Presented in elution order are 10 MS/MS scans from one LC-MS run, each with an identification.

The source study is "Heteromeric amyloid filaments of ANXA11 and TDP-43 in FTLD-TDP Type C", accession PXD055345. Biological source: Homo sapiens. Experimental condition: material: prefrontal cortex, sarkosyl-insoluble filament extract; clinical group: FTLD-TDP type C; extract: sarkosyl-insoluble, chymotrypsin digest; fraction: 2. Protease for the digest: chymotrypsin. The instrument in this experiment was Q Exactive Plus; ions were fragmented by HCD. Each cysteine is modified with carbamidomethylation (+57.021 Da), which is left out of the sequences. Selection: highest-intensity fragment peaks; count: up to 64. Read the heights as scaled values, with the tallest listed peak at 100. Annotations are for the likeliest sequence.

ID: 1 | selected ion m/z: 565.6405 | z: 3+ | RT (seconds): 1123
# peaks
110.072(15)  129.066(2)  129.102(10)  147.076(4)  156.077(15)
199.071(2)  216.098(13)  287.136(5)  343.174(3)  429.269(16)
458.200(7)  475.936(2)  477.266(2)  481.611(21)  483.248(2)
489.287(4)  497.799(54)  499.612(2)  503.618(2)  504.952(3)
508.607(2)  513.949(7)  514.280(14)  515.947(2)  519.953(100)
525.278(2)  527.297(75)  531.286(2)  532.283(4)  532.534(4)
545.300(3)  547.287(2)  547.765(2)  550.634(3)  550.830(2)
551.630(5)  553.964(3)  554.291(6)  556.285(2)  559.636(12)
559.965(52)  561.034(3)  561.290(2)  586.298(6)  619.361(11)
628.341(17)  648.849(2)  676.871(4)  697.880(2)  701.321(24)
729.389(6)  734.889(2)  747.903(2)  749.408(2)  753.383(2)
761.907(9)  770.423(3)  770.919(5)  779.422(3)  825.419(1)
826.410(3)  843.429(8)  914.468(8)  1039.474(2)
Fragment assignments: y1 at 156.077; y8²⁺ at 497.799; y10²⁺ at 619.361; y11²⁺ at 676.871; y12³⁺ at 503.618; y13³⁺ at 527.297; b3 at 343.174; b4 at 458.200; b5 at 586.298; b6 at 701.321; b13²⁺ at 770.423; y8-NH3²⁺ at 489.287; b12-NH3²⁺ at 697.880; b13-NH3²⁺ at 761.907; p-H2O³⁺ at 559.636; p-NH3³⁺ at 559.965; imm H at 110.072; b13²⁺ isotope at 770.919
Call: DARDKDSIRRVVQH
P(correct): 0.90
Calculated monoisotopic mass: 1693.8972 Da
Mass error: +1.4 ppm
Backbone bonds with an ion: 7 of 13
Specificity: one end was not made by the enzyme

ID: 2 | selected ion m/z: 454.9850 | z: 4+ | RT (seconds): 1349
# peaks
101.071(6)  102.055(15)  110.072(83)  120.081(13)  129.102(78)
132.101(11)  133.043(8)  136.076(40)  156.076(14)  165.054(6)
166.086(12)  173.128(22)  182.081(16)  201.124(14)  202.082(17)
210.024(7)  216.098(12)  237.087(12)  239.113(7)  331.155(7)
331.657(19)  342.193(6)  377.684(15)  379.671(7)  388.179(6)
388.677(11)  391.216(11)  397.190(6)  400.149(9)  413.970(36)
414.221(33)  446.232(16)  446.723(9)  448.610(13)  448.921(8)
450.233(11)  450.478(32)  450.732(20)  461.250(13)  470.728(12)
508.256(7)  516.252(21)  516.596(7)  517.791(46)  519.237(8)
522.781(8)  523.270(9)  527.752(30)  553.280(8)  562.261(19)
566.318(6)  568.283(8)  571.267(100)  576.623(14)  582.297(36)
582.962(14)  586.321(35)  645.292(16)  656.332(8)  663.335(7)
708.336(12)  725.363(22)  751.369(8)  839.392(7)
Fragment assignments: y1 at 182.081; y4 at 523.270; y7²⁺ at 461.250; y8²⁺ at 517.791; y9²⁺ at 586.321; y9³⁺ at 391.216; y12²⁺ at 751.369; y13³⁺ at 553.280; y14³⁺ at 582.297; b5 at 516.252; b6 at 645.292; p-H2O⁴⁺ at 450.233; p-NH3⁴⁺ at 450.478; imm E at 102.055; imm H at 110.072; imm Y at 136.076; p-NH3⁴⁺ isotope at 450.732
Call: ASRSNEHIRELNRAY isolated at M+1
P(correct): 0.99
Calculated monoisotopic mass: 1814.9136 Da
Backbone bonds with an ion: 9 of 14

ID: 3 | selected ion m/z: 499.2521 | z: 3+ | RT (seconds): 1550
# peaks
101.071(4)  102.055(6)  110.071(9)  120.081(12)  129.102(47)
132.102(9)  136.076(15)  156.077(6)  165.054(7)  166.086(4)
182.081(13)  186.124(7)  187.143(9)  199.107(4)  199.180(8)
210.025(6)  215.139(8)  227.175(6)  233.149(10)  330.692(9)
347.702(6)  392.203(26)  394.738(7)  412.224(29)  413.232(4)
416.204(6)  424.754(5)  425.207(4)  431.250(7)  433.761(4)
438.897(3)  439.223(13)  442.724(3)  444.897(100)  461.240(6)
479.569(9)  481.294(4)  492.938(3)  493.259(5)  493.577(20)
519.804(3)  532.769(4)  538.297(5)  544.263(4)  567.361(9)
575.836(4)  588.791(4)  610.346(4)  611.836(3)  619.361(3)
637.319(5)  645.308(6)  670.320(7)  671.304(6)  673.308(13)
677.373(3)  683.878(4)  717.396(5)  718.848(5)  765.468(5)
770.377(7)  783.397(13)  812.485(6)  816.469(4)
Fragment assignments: y1 at 182.081; y3 at 425.207; y4 at 538.297; y5²⁺ at 347.702; y6²⁺ at 412.224; y11²⁺ at 670.320; b4 at 416.204; b5 at 544.263; b6 at 673.308; y5-NH3 at 677.373; a6 at 645.308; p-NH3³⁺ at 493.577; imm Q at 101.071; imm E at 102.055; imm Y at 136.076
Call: RGMAQEERLSRY
P(correct): 0.99
Calculated monoisotopic mass: 1494.7361 Da
Mass error: -1.1 ppm
Backbone bonds with an ion: 8 of 11
Specificity: one end was not made by the enzyme

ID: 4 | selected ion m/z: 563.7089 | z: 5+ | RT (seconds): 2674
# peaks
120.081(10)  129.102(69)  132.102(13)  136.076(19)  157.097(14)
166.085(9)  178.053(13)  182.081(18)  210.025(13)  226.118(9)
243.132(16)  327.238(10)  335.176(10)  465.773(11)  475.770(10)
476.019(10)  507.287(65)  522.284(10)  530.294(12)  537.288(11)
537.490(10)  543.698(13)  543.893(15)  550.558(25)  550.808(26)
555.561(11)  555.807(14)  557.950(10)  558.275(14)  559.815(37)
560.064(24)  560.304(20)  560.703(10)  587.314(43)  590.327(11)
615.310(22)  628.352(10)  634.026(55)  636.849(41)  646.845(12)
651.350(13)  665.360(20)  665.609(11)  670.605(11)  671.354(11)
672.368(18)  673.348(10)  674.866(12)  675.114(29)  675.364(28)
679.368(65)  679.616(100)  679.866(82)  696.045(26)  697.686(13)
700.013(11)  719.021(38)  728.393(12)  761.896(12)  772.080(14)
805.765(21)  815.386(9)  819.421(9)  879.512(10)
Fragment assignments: y1 at 132.102; y8²⁺ at 465.773; y9²⁺ at 530.294; y11²⁺ at 651.350; y16³⁺ at 634.026; y17³⁺ at 672.368; y18³⁺ at 696.045; y20³⁺ at 772.080; y21³⁺ at 805.765; y24⁵⁺ at 543.698; b2 at 157.097; b6 at 615.310; b7 at 728.393; y2-H2O at 243.132; a2 at 129.102; a6 at 587.314
Call: VGNKTDLADKRQVSIEEGERKAKEL isolated at M+1
P(correct): 0.90
Calculated monoisotopic mass: 2812.5043 Da
Backbone bonds with an ion: 12 of 24

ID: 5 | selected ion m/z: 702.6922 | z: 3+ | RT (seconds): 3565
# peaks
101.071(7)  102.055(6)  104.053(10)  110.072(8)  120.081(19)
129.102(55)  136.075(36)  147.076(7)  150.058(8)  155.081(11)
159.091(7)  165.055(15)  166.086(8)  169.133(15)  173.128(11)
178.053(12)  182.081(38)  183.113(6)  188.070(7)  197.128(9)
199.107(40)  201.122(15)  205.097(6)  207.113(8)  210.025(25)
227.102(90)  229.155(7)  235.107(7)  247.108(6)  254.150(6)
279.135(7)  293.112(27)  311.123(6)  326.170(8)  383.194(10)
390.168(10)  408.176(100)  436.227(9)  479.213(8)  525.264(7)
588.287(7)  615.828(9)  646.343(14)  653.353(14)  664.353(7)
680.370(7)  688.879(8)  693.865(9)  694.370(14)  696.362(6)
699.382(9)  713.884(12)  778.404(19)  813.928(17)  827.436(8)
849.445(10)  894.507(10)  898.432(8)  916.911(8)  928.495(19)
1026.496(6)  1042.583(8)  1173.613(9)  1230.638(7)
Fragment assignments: y1 at 182.081; y2 at 311.123; y3 at 408.176; y4 at 479.213; b2 at 201.122; b10 at 1042.583; b11 at 1173.613; b12 at 1230.638; b12²⁺ at 615.828; b13²⁺ at 664.353; b14²⁺ at 713.884; b15²⁺ at 778.404; b16²⁺ at 813.928; b17²⁺ at 849.445; y2-H2O at 293.112; y3-H2O at 390.168; b2-H2O at 183.113; a2 at 173.128; p-H2O³⁺ at 696.362; internal GPV at 254.150; internal PVE at 326.170; internal GPVE at 383.194; imm Q at 101.071; imm E at 102.055; imm M at 104.053; imm Y at 136.075
Call: ISKQAKASEVMGPVEAAPEY isolated at M+1
P(correct): 0.99
Calculated monoisotopic mass: 2104.0511 Da
Backbone bonds with an ion: 11 of 19

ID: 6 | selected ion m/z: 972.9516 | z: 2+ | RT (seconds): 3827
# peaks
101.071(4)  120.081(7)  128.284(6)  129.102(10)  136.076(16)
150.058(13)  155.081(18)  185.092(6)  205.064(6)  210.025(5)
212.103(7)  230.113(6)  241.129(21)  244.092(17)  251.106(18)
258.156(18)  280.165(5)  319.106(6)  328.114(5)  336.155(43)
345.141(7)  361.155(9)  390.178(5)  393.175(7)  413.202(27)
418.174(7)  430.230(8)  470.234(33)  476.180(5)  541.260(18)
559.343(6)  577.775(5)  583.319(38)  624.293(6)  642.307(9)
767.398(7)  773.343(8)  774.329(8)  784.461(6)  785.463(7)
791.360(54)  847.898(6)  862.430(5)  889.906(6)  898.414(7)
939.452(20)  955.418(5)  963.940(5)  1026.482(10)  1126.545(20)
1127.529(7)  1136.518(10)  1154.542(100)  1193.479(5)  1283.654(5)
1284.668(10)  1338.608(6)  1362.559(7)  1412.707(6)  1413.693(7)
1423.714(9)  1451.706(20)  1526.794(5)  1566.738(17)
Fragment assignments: y1 at 150.058; y2 at 251.106; y7 at 791.360; b2 at 258.156; b4 at 470.234; b5 at 583.319; b7 at 767.398; b9 at 939.452; b10 at 1026.482; b11 at 1154.542; b11²⁺ at 577.775; b14 at 1451.706; b15 at 1566.738; b16²⁺ at 847.898; y3-H2O at 361.155; y4-H2O at 476.180; y7-H2O at 773.343; y7-NH3 at 774.329; b2-NH3 at 241.129; b17-NH3²⁺ at 889.906; a11 at 1126.545; a14 at 1423.714; p-H2O²⁺ at 963.940; internal PS at 185.092; internal QT-H2O at 212.103; internal QT at 230.113; internal DQ at 244.092; internal DQT at 345.141; internal DLPS at 413.202; internal PSLDQ at 541.260; internal PSLDQT at 642.307; imm Q at 101.071
Call: TRPDLPSGDSQPSLDQTM
P(correct): 0.99
Calculated monoisotopic mass: 1943.8895 Da
Mass error: -0.4 ppm
Backbone bonds with an ion: 11 of 17
Specificity: one end was not made by the enzyme

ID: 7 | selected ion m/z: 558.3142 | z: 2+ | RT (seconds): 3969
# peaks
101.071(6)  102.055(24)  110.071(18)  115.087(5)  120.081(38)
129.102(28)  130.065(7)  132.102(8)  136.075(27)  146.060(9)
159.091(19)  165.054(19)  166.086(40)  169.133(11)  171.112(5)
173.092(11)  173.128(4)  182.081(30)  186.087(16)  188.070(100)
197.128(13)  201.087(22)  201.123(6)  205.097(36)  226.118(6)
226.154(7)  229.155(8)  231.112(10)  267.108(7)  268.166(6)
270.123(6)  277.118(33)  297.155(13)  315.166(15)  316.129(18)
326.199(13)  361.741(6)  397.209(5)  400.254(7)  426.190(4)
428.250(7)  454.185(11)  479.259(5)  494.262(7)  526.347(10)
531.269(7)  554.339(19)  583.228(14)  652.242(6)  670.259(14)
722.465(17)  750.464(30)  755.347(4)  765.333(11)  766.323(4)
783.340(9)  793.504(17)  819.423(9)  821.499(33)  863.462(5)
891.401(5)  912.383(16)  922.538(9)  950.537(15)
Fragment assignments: y1 at 166.086; b2 at 171.112; b6 at 554.339; b7²⁺ at 326.199; b8 at 750.464; b9 at 821.499; b10 at 950.537; y2-H2O at 277.118; a6 at 526.347; a8 at 722.465; a9 at 793.504; a10 at 922.538; internal PVA at 268.166; internal PVAE at 397.209; imm E at 102.055; imm F at 120.081
Call: VAARGVPVAEF
P(correct): 0.99
Calculated monoisotopic mass: 1114.6135 Da
Mass error: +0.3 ppm
Backbone bonds with an ion: 6 of 10
Specificity: one end was not made by the enzyme

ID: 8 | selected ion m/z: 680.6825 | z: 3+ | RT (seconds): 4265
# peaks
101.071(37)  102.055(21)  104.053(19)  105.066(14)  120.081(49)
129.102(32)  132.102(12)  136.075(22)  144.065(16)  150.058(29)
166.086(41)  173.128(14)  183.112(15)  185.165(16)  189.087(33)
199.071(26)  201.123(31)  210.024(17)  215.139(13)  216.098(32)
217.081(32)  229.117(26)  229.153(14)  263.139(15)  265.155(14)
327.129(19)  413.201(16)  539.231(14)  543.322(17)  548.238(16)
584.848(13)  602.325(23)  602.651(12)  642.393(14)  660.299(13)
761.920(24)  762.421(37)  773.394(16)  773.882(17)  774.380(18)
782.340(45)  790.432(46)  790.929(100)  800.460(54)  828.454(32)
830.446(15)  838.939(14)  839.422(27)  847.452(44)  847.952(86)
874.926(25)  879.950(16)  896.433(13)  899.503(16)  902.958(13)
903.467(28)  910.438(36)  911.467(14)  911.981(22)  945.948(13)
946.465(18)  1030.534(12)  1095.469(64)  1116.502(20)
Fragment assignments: y1 at 132.102; y2 at 229.153; y5 at 543.322; y6 at 642.393; y8 at 828.454; y9 at 899.503; y11²⁺ at 584.848; y14²⁺ at 761.920; y15²⁺ at 790.432; y16²⁺ at 847.452; b2 at 217.081; y16-NH3²⁺ at 838.939; y17-NH3²⁺ at 902.958; b2-H2O at 199.071; b3-H2O at 327.129; b17-H2O²⁺ at 896.433; a2 at 189.087; imm Q at 101.071; imm E at 102.055; y14²⁺ isotope at 762.421; y15²⁺ isotope at 790.929; y16²⁺ isotope at 847.952; y17-NH3²⁺ isotope at 903.467
Call: DTQNGPQERLAGEVARSPL isolated at M+2
P(correct): 0.95
Calculated monoisotopic mass: 2037.0239 Da
Backbone bonds with an ion: 11 of 18

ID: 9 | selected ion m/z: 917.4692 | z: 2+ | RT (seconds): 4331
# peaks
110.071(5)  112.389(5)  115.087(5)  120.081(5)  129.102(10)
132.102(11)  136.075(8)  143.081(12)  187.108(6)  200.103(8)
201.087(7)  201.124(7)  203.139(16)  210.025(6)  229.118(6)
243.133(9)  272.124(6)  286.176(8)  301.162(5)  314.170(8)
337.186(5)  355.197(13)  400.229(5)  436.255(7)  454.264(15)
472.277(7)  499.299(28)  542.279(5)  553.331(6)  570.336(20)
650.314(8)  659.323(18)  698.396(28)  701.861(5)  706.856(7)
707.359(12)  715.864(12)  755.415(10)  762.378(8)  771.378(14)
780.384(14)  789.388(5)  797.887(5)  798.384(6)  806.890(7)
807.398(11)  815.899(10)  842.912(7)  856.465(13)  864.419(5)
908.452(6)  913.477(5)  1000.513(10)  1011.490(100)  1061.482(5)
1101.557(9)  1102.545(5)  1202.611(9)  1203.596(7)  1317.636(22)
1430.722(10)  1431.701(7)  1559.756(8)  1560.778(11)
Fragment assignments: y1 at 132.102; y2 at 203.139; b3 at 301.162; b4 at 400.229; b5 at 499.299; b6 at 570.336; b7 at 698.396; b8 at 755.415; b9 at 856.465; b10 at 913.477; b11 at 1000.513; b12 at 1101.557; b13 at 1202.611; b14 at 1317.636; b14²⁺ at 659.323; b15 at 1430.722; b15²⁺ at 715.864; b16 at 1559.756; b16²⁺ at 780.384; b17²⁺ at 815.899; b12-H2O²⁺ at 542.279; b14-H2O²⁺ at 650.314; b15-H2O²⁺ at 706.856; b15-NH3²⁺ at 707.359; b16-H2O²⁺ at 771.378; b17-H2O²⁺ at 806.890; b17-NH3²⁺ at 807.398; b18-NH3²⁺ at 842.912; p-NH3²⁺ at 908.452; internal AA-CO at 115.087; internal AA at 143.081; internal AQ at 200.103; internal EA at 201.087; internal DL-CO at 201.124; internal DL at 229.118; internal LE at 243.133; internal EAA at 272.124; internal LEA at 314.170
Call: GSRVVAQGTGSTTDLEAAL isolated at M+1
P(correct): 0.99
Calculated monoisotopic mass: 1831.9276 Da
Backbone bonds with an ion: 16 of 18

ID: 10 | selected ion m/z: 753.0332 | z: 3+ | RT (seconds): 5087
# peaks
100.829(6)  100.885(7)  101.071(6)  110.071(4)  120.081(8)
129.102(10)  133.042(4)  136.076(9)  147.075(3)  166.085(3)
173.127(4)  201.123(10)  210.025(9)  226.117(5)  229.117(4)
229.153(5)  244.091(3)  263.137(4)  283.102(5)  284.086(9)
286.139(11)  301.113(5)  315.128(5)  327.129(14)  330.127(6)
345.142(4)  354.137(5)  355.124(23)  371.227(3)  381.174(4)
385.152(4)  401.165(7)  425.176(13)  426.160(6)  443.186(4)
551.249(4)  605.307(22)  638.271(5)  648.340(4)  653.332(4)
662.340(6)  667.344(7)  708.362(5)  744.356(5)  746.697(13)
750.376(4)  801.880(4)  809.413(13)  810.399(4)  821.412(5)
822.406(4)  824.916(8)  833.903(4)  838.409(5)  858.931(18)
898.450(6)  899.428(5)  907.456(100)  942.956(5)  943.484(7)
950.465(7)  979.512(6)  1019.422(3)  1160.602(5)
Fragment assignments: y1 at 166.085; y4 at 551.249; y6 at 750.376; y7 at 821.412; y8 at 950.465; y11²⁺ at 653.332; y14²⁺ at 810.399; y15²⁺ at 858.931; y16²⁺ at 907.456; y17²⁺ at 942.956; b3 at 301.113; b5 at 443.186; y14-NH3²⁺ at 801.880; y16-H2O²⁺ at 898.450; b3-H2O at 283.102; b3-NH3 at 284.086; b4-H2O at 354.137; b4-NH3 at 355.124; b5-H2O at 425.176; b5-NH3 at 426.160; a1 at 101.071; p-H2O³⁺ at 746.697; internal PQ at 226.117; internal GDA at 244.091; internal QGE at 315.128; internal PPQGEE at 638.271; imm F at 120.081
Call: QGDAAPPQGEELIEAAKRNDF isolated at M+1
P(correct): 0.99
Calculated monoisotopic mass: 2255.0818 Da
Backbone bonds with an ion: 11 of 20